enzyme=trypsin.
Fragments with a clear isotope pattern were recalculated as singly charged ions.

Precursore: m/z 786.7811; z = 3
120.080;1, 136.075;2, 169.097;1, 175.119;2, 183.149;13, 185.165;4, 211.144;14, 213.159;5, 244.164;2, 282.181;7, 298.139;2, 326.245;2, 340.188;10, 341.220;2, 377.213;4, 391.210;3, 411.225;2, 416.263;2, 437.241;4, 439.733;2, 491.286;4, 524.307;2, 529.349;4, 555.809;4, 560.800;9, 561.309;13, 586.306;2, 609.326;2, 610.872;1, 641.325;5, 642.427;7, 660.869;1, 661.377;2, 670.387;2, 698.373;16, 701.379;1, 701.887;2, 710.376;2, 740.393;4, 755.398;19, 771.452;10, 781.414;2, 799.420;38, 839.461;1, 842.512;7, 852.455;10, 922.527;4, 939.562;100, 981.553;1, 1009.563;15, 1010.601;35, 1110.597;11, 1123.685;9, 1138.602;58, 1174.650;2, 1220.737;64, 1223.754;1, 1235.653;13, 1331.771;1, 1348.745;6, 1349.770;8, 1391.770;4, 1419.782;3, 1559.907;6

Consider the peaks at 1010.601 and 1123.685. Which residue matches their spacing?
The difference is 113.084, which corresponds to leucine or isoleucine (L/I), residue mass 113.084.

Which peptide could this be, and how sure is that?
{"RYGLAHTPLEPLAPAELLLQR": "confident, 99%"}

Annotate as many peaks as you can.
y8 at 939.562 | y11 at 1220.737 | b10 at 1138.602 | b7 at 799.420 | y9 at 1010.601 | b6 at 698.373 | b9 at 1009.563 | internal-PL at 211.144 | b5 at 561.309 | b11 at 1235.653 | internal-PL-CO at 183.149 | internal-PLE at 340.188 | y14-H2O++ at 771.452 | b10-H2O++ at 560.800 | y10 at 1123.685 | y12 at 1349.770 | internal-PLA at 282.181 | y7 at 842.512 | y5 at 642.427 | y14 at 1559.907 | b12 at 1348.745 | internal-PLEP at 437.241 | y8-NH3 at 922.527 | y4 at 529.349 | b7-H2O++ at 391.210 | b13 at 1419.782 | b7-H2O at 781.414 | Y immonium at 136.075 | b8-H2O++ at 439.733 | internal-PAELL at 524.307 | internal-PAE at 298.139 | y1 at 175.119 | b11-H2O++ at 609.326 | internal-EPLA at 411.225 | y3 at 416.263 | internal-AP at 169.097 | y12-H2O at 1331.771 | y11++ at 610.872 | b13-H2O++ at 701.379